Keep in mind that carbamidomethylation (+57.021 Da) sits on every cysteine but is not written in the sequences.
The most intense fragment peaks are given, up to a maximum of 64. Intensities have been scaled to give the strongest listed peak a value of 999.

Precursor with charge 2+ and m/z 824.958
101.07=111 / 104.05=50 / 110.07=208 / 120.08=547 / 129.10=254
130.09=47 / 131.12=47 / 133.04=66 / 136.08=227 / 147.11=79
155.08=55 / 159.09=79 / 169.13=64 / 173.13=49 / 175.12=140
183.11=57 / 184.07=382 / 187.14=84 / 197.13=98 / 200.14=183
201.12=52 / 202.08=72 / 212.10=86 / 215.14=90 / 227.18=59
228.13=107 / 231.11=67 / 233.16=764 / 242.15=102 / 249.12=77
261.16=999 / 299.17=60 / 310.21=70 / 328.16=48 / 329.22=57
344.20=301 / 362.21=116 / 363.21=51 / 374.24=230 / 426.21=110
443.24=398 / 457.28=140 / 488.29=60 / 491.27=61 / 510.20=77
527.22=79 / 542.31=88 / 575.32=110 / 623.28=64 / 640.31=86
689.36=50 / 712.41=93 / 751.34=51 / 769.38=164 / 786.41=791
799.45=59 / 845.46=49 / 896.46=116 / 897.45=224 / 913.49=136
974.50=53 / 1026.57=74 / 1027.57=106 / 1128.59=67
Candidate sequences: {"LFLFTLQPNSNNLK": "confident, 99%"}
Explained intensity: 70%
Cleavages seen: 9 of 13
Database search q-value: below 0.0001
Source protein: Aerobactin siderophore biosynthesis protein iucB (NCU08167, Q7S4I3)
Position in protein: 210-223
Organism: Neurospora crassa
Observed mass: 1647.901 Da
Ions assigned:
101.07=111 (Imm-Q) / 104.05=50 (?) / 110.07=208 (?) / 120.08=547 (Imm-F) / 129.10=254 (y1-H2O)
130.09=47 (y1-NH3) / 131.12=47 (?) / 133.04=66 (?) / 136.08=227 (?) / 147.11=79 (y1)
155.08=55 (?) / 159.09=79 (?) / 169.13=64 (?) / 173.13=49 (?) / 175.12=140 (?)
183.11=57 (?) / 184.07=382 (internal NS-H2O) / 187.14=84 (internal TL-CO) / 197.13=98 (internal TL-H2O) / 200.14=183 (internal NL-CO)
201.12=52 (?) / 202.08=72 (internal NS) / 212.10=86 (internal PN) / 215.14=90 (internal TL) / 227.18=59 (?)
228.13=107 (internal NL) / 231.11=67 (internal FT-H2O) / 233.16=764 (a2) / 242.15=102 (internal LQ) / 249.12=77 (internal FT)
261.16=999 (b2) / 299.17=60 (?) / 310.21=70 (?) / 328.16=48 (?) / 329.22=57 (?)
344.20=301 (internal LFT-H2O) / 362.21=116 (internal LFT) / 363.21=51 (?) / 374.24=230 (b3) / 426.21=110 (?)
443.24=398 (?) / 457.28=140 (?) / 488.29=60 (y4) / 491.27=61 (?) / 510.20=77 (?)
527.22=79 (internal PNSNN) / 542.31=88 (?) / 575.32=110 (y5) / 623.28=64 (?) / 640.31=86 (internal PNSNNL)
689.36=50 (y6) / 712.41=93 (?) / 751.34=51 (?) / 769.38=164 (y7-NH3) / 786.41=791 (y7)
799.45=59 (?) / 845.46=49 (?) / 896.46=116 (y8-H2O) / 897.45=224 (y8-NH3) / 913.49=136 (?)
974.50=53 (?) / 1026.57=74 (?) / 1027.57=106 (y9) / 1128.59=67 (y10)

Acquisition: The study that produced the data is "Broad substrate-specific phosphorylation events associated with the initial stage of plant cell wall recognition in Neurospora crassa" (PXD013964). Biological source: Neurospora crassa. Experimental condition: strain: FGSC 2489; genotype: wild type; medium: Vogel's salts, pre-grown on 2% sucrose; treatment: D-xylose; dose: 2 mM; time: 2 minute. The enzyme used for digestion was trypsin. What were the spectra measured on? Q Exactive.